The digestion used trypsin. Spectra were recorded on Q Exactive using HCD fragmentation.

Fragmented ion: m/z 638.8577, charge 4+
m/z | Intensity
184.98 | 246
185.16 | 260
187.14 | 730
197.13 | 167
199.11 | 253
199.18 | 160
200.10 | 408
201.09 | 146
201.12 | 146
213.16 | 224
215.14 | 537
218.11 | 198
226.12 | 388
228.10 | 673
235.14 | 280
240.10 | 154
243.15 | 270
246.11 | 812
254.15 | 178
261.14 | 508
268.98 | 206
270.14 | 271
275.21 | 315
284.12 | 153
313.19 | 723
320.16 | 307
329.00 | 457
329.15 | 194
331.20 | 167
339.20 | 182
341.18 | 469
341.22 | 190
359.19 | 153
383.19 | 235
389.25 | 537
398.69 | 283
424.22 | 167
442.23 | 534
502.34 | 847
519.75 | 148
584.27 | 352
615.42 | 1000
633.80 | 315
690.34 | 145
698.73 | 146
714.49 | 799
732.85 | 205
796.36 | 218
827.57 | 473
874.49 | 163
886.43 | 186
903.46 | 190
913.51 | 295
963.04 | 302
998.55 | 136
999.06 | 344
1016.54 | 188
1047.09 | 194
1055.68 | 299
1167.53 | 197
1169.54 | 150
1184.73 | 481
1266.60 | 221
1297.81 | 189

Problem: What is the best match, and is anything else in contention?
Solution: SGTITPAVDFEHIEEVLVILNKK
Confidence: 0.99

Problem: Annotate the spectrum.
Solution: internal VL-CO at 185.16, internal TI-CO at 187.14, internal TI-H2O at 197.13, internal TP at 199.11, internal VL at 213.16, internal TI at 215.14, a3 at 218.11, b3-H2O at 228.10, internal NK at 243.15, b3 at 246.11, internal TPA at 270.14, y2 at 275.21, a4 at 331.20, b4-H2O at 341.18, internal ILN at 341.22, b4 at 359.19, internal PAVD at 383.19, y3 at 389.25, b5-H2O at 442.23, y4 at 502.34, y5 at 615.42, y6 at 714.49, y7 at 827.57, y15++ at 913.51, y16++ at 963.04, y17++ at 998.55, y18++ at 1047.09, y9 at 1055.68, y10 at 1184.73, y11 at 1297.81

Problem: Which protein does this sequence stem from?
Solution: Cell shape-determining protein MreC (mreC, C7GE97), residues 258 to 280.